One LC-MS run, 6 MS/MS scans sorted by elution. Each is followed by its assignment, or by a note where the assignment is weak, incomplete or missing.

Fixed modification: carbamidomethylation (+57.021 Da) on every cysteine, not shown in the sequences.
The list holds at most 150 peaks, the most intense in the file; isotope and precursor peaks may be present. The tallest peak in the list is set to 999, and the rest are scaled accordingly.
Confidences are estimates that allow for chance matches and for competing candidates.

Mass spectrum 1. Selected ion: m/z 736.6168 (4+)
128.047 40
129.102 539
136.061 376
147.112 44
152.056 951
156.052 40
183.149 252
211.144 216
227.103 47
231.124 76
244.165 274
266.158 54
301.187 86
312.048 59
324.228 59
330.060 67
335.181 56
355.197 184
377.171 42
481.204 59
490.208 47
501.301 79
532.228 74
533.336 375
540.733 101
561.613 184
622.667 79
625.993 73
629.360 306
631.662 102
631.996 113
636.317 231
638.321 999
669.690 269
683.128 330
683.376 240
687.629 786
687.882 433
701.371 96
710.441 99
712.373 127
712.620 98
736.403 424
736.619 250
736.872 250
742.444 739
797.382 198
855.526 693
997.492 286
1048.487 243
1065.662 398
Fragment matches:
147.112 y1
244.165 y2
301.187 y3
501.301 y5
629.360 y6
742.444 y7
855.526 y8
1065.662 y10
533.336 y10^2
129.102 y1-H2O
736.619 precursor^4
324.228 int. PLI
355.197 int. KPE
736.872 precursor^4 13C
Candidate sequences:
* T[+79.9663]RTS[+79.9663]SSETEEKKPEKPLILQSLGPK	10%
* T[+79.9663]RTSSS[+79.9663]ETEEKKPEKPLILQSLGPK	10%
* T[+79.9663]RTSS[+79.9663]SETEEKKPEKPLILQSLGPK	10%
* TRTSS[+79.9663]S[+79.9663]ETEEKKPEKPLILQSLGPK	5%
The doubt is over which residue is modified.

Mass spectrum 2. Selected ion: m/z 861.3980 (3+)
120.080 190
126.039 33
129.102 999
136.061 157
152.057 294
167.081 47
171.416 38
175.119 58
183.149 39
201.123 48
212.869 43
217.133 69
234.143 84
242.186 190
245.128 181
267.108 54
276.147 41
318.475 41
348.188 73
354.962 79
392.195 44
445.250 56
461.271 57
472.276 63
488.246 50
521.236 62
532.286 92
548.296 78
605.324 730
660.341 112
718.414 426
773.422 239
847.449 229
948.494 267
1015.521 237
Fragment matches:
234.143 y2
348.188 y3
461.271 y4
548.296 y5
605.324 y6
718.414 y7
847.449 y8
948.494 y9
242.186 b2
129.102 y1-H2O
201.123 int. SL
217.133 int. PF-CO
245.128 int. PF
392.195 int. PFF
521.236 int. PFFE
120.080 imm. F
Candidate sequences:
* LKPFFEGMSQSS[+79.9663]SQTEIGSLNSK	25%
* LKPFFEGMSQS[+79.9663]SSQTEIGSLNSK	25%
* LKPFFEGMS[+79.9663]QSSSQTEIGSLNSK	20%
* LKPFFEGMSQSSS[+79.9663]QTEIGSLNSK	20%
The doubt is over which residue is modified.
Taxon: Homo sapiens

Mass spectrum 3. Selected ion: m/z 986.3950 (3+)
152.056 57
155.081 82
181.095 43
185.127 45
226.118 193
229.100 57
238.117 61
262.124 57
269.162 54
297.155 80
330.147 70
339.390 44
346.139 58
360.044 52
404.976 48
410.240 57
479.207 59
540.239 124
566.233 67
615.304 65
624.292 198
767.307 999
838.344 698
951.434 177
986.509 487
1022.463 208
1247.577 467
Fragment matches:
479.207 y4
566.233 y5
767.307 y8
838.344 y9
951.434 y10
1022.463 y11
1247.577 y14
624.292 y14^2
155.081 int. PG
185.127 int. AL
226.118 int. PGA
229.100 int. PM
297.155 int. PGAA
330.147 int. PMT
410.240 int. PGAAL
Candidate sequences:
* S[+79.9663]SSSNLGADDGYM[+15.9949]PMTPGAALAGSGSGSCR	10%
* SSSS[+79.9663]NLGADDGYM[+15.9949]PMTPGAALAGSGSGSCR	10%
* SS[+79.9663]SSNLGADDGYM[+15.9949]PMTPGAALAGSGSGSCR	10%
* SSS[+79.9663]SNLGADDGYM[+15.9949]PMTPGAALAGSGSGSCR	10%
The doubt is over which residue is modified.

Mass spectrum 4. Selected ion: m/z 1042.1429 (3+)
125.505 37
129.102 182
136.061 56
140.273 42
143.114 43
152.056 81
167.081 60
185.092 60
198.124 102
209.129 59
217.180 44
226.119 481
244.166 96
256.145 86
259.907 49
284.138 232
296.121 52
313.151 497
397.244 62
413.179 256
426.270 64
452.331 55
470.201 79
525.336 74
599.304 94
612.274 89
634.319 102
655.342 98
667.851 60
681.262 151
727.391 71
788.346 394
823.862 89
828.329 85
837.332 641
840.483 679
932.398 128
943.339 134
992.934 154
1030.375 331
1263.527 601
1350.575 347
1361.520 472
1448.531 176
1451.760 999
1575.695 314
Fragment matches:
244.166 y2
943.339 y9
1030.375 y10
1361.520 y13
681.262 y13^2
1448.531 y14
837.332 y16^2
426.270 b4
525.336 b5
727.391 b7
840.483 b8
655.342 b12^2
1451.760 b14
129.102 y1-H2O
788.346 y8-H3PO4
932.398 y10-H3PO4
1263.527 y13-H3PO4
1350.575 y14-H3PO4
1575.695 y16-H3PO4
828.329 y16-H2O^2
823.862 y17-H3PO4^2
209.129 b2-NH3
167.081 int. PS-H2O
185.092 int. PS
198.124 int. PQ-CO
226.119 int. PQ
256.145 int. PW-CO
284.138 int. PW
313.151 int. PQS
397.244 int. PSLV
413.179 int. PWE
470.201 int. PWEG
599.304 int. PSLVSD
612.274 int. PWEGAA
Candidate sequences:
* KPSLVSDLPWEGAAPQSPSFSGSEDSGS[+79.9663]PK	60%
* KPSLVSDLPWEGAAPQSPSFSGSEDS[+79.9663]GSPK	20%
* KPSLVSDLPWEGAAPQSPSFSGS[+79.9663]EDSGSPK	5%
The doubt is over which residue is modified.
Taxon: Homo sapiens

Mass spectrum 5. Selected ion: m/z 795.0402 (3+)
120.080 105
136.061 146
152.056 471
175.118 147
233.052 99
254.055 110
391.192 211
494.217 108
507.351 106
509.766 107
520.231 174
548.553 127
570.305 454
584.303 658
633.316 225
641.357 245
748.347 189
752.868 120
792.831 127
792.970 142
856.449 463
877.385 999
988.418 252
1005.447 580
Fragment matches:
175.118 y1
391.192 y3
520.231 y4
633.316 y5
748.347 y6
877.385 y7
1005.447 y8
641.357 b5
856.449 b7
988.418 y8-NH3
494.217 y8-H2O^2
584.303 b10-H3PO4^2
Candidate sequences:
* IRELESQIS[+79.9663]ELQEDLESER	98%
Elemental formula: C95H160N27O42P | Matched intensity: 67% | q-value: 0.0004 | Taxon: Homo sapiens

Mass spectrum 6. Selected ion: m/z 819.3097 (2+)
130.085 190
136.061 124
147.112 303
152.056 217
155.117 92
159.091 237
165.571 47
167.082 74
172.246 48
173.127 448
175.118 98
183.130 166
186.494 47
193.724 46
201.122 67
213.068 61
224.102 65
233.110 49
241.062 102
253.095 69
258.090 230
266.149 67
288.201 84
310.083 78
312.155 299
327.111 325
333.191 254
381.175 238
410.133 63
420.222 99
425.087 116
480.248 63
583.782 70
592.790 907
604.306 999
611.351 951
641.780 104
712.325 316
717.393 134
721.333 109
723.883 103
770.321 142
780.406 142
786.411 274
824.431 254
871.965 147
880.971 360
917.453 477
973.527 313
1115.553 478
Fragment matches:
147.112 y1
333.191 y2
420.222 y3
604.306 y5
717.393 y6
258.090 b2
425.087 b3
130.085 y1-NH3
786.411 y7-H3PO4
917.453 y8-H3PO4
1115.553 y10-H3PO4
641.780 y11-H3PO4^2
327.111 b3-H3PO4
770.321 precursor-H3PO4^2
159.091 imm. W
Candidate sequences:
* CPS[+79.9663]PTMS[+79.9663]LPSSWK	98%
Elemental formula: C64H102N16O26P2S2 | Matched intensity: 41% | Taxon: Homo sapiens

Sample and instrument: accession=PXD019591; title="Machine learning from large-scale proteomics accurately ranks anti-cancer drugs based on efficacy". Taxonomy: Homo sapiens. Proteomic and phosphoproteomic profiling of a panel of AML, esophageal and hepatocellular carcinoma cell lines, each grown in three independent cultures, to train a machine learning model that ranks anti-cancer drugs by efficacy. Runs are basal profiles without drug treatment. Experimental condition: material: cancer cell line. Protein digestion was performed with trypsin. Spectrometer: Q Exactive Plus.